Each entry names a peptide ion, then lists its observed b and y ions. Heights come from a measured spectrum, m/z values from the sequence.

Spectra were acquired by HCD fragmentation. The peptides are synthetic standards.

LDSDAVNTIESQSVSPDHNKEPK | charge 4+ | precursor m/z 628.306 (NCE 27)
147.113 (I=135) [y1]
187.108 (I=39) [y3(2+)]
229.118 (I=280) [b2]
244.166 (I=469) [y2]
316.150 (I=46) [b3]
376.706 (I=45) [y6(2+)]
482.746 (I=77) [y8(2+)]
502.214 (I=204) [b5]
526.262 (I=222) [y9(2+)]
575.796 (I=132) [y10(2+)]
601.283 (I=126) [b6]
619.312 (I=547) [y11(2+)]
683.341 (I=166) [y12(2+)]
715.326 (I=115) [b7]
726.857 (I=455) [y13(2+)]
752.405 (I=80) [y6]
791.379 (I=999) [y14(2+)]
816.373 (I=182) [b8]
847.921 (I=228) [y15(2+)]
898.445 (I=114) [y16(2+)]
955.466 (I=173) [y17(2+)]
964.485 (I=155) [y8]
1051.517 (I=249) [y9]
1237.617 (I=54) [y11]

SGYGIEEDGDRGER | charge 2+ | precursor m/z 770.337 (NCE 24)
175.119 (I=336) [y1]
308.124 (I=38) [b3]
361.183 (I=126) [y3]
365.146 (I=134) [b4]
402.683 (I=55) [y7(2+)]
467.205 (I=158) [y8(2+)]
478.230 (I=144) [b5]
517.284 (I=751) [y4]
531.726 (I=36) [y9(2+)]
607.272 (I=116) [b6]
689.333 (I=999) [y6]
698.310 (I=237) [y12(2+)]
736.315 (I=154) [b7]
804.359 (I=79) [y7]
851.342 (I=606) [b8]
933.402 (I=96) [y8]
1023.390 (I=384) [b10]
1179.491 (I=84) [b11]
1365.555 (I=264) [b13]